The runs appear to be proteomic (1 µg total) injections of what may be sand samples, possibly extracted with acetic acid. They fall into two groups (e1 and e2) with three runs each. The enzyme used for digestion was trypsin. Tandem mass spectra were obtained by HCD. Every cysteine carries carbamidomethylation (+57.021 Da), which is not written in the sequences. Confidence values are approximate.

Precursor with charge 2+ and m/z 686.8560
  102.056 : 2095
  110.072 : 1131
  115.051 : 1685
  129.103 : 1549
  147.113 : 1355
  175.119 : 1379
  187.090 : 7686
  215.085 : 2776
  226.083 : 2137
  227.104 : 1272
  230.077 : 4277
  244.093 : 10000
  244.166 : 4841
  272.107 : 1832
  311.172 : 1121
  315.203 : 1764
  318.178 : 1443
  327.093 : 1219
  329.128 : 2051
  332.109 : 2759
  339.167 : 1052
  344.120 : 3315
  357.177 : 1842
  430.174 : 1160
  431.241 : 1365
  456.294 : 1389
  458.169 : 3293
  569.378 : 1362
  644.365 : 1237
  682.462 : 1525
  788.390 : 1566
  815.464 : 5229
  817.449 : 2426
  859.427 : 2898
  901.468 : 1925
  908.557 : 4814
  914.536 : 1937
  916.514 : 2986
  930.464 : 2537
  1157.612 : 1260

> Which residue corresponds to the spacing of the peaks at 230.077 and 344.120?
Observed 114.043, residue mass 114.043, matched to asparagine (N).

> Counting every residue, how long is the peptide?
13 amino acid residues.

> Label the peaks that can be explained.
147.113 [y1], 318.178 [y3], 817.449 [y8], 916.514 [y9], 230.077 [b2], 344.120 [b3], 129.103 [y1-H2O], 327.093 [b3-NH3], 102.056 [imm E]

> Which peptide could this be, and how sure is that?
DNNIVAESVINGK, probability 99%
Apparently also in the isolation window: GAHTVTTQNNEPELLAPLR, charge 3, m/z 687.70; its peaks: 175.119 [y1], 456.294 [y4], 569.378 [y5], 682.462 [y6], 908.557 [y8]